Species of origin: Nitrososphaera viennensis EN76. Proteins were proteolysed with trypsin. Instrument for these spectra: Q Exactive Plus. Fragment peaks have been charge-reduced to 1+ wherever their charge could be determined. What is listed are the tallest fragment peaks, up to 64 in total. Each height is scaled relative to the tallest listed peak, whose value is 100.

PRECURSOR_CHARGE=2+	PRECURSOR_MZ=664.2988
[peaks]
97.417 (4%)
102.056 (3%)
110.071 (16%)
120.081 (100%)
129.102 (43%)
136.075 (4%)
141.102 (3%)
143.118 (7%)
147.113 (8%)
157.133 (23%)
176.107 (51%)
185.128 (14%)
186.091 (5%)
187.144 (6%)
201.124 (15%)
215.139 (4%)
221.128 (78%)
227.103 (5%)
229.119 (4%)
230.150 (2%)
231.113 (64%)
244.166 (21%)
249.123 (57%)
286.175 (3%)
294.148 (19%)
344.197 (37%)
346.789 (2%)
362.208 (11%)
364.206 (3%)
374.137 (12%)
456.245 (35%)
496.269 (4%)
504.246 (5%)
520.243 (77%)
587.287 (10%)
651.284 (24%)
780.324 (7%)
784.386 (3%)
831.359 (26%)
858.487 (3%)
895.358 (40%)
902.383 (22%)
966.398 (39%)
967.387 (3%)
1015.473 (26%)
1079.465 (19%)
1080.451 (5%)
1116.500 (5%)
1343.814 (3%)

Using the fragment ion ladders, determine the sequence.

The precursor has m/z 664.2988 and charge 2+, which gives a neutral mass of 1326.583 Da.

y series from the C-terminal end, starting value H2O + H+ (19.018):
y1 147.113: +128.095 = K
y2 294.148: +147.035 = M(+15.99)
y4 520.243: +226.095 = possibly E + P (order not shown)
y5 651.284: +131.041 = M
y6 780.324: +129.040 = E
y7 895.358: +115.034 = D
y8 966.398: +71.040 = A
y9 1079.465: +113.067 = L/I
Gap from the last y ion to MH+: 248.13 = possibly F + T (order not shown)

Start at 1.007 (a proton) and follow the b series from the N-terminus:
b2 249.123: +248.116 = possibly F + T (order not shown)
b3 362.208: +113.085 = L/I

Partial sequence: <248.116>LADEM<226.095>M(+15.99)K. Mass does not tell L from I, so L stands for either.

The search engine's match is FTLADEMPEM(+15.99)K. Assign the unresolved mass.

Gap 248.116 -> FT (248.116)
Gap 226.095 -> PE (226.095)
Its calculated mass is 1326.584 Da, and the precursor gives 1326.583.

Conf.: confident
Assignments:
147.113	y1
294.148	y2
520.243	y4
651.284	y5
780.324	y6
895.358	y7
966.398	y8
1079.465	y9
249.123	b2
362.208	b3
129.102	y1-H2O
230.150	y2-CH4SO
456.245	y4-CH4SO
587.287	y5-CH4SO
831.359	y7-CH4SO
1015.473	y9-CH4SO
231.113	b2-H2O
344.197	b3-H2O
221.128	a2
157.133	int(LA-CO)
185.128	int(LA)
187.144	int(TL-CO)
215.139	int(TL)
227.103	int(PE)
286.175	int(TLA)
374.137	int(PEM(+15.99))
102.056	immonium E
120.081	immonium F